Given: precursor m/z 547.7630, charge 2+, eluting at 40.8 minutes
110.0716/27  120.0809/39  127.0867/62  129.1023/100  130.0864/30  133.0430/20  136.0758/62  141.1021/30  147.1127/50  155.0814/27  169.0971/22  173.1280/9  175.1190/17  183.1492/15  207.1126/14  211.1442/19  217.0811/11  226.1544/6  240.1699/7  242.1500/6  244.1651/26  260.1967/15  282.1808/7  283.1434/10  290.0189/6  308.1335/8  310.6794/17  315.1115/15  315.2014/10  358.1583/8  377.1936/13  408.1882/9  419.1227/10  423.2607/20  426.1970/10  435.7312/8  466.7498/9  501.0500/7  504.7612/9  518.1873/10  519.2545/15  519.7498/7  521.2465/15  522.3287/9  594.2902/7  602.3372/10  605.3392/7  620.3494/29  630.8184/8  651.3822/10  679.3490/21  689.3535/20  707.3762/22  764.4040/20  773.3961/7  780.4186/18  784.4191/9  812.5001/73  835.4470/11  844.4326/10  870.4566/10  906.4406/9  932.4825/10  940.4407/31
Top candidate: GPC[Carbamidomethyl]EEVYIK (0.99)
Modifications: carbamidomethylation on C3 | Chemical formula: C48H75N11O16S | Monoisotopic mass: 1093.5114 Da | Backbone bonds with an ion: 7 of 8 | Species: Tenebrio molitor | Neutral mass: 1093.511 Da
Fragment assignments: a2 127.0867, y1-H2O 129.1023, y1-NH3 130.0864, C(cam) immonium 133.0430, Y immonium 136.0758, y1 147.1127, b2 155.0814, y2 260.1967, b3 315.1115, EEV internal 358.1583, C[Carbamidomethyl]EE internal 419.1227, y3 423.2607, y8 2+ 519.2545, y4 522.3287, y6 780.4186, y7 940.4407

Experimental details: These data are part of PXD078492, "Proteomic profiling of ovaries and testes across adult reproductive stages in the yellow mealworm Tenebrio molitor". Sampled organism(s): Tenebrio molitor. Experimental condition: material: ovary; time: 1 days post-eclosion. Enzyme: trypsin. Instrument and fragmentation method: Q Exactive HF, HCD.